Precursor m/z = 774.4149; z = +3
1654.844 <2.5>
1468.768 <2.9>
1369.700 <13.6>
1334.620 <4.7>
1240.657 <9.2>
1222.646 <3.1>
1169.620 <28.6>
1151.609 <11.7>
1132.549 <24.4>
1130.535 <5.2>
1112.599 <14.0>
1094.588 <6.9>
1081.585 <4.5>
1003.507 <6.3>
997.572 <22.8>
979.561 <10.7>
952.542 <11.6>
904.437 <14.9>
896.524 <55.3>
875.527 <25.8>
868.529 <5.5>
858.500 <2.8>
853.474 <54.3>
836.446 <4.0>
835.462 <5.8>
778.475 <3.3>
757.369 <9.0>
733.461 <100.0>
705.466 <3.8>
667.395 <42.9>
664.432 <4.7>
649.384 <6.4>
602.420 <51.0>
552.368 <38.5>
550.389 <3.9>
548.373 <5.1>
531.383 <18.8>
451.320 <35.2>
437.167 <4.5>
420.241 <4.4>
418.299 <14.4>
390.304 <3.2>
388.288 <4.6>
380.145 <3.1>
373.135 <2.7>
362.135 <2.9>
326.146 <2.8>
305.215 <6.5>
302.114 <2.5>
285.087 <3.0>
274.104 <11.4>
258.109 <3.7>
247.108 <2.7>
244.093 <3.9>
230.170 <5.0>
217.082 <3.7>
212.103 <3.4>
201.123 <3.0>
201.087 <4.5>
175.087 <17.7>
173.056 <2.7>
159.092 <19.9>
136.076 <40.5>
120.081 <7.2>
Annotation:
451.320	y(1)
552.368	y(2)
667.395	y(3)
853.474	y(4)
952.542	y(5)
1081.585	y(6)
418.299	b(1)
531.383	b(2)
602.420	b(3)
733.461	b(4)
896.524	b(5)
997.572	b(6)
1112.599	b(7)
1169.620	b(8)
1240.657	b(9)
1369.700	b(10)
1468.768	b(11)
1654.844	b(12)
649.384	y(3)-H2O
835.462	y(4)-H2O
836.446	y(4)-NH3
979.561	b(6)-H2O
1094.588	b(7)-H2O
1151.609	b(8)-H2O
1222.646	b(9)-H2O
390.304	a(1)
705.466	a(4)
868.529	a(5)
173.056	int(DG)
201.087	int(AE)
217.082	int(TD)
244.093	int(DGA)
258.109	int(GAE)
274.104	int(TDG)
302.114	int(WD)
362.135	int(YTD-H2O)
373.135	int(DGAE)
380.145	int(YTD)
437.167	int(YTDG)
136.076	Y immonium
159.092	W immonium
305.215	intact tag
Best candidate: [+304.2071]-LIAMYTDGAEVWDTK[+304.2071]
Probability correct: 0.99
Molecular formula: C93[13C]14H167N19[15N]4O31S | Precursor mass error: -1.8 ppm | Share of listed intensity explained: 81% | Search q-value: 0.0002 | Measured neutral mass: 2320.223 Da | Order not fixed by the main ion series: none

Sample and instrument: The sample was prepared from Rattus norvegicus. Conditions of this sample: material: hippocampus; time: young adult (8 weeks old at start); tmt mix: ethanol gavage and water gavage rats; fraction: 7. The peptides come from proteins digested with trypsin. Instrument | Q Exactive HF.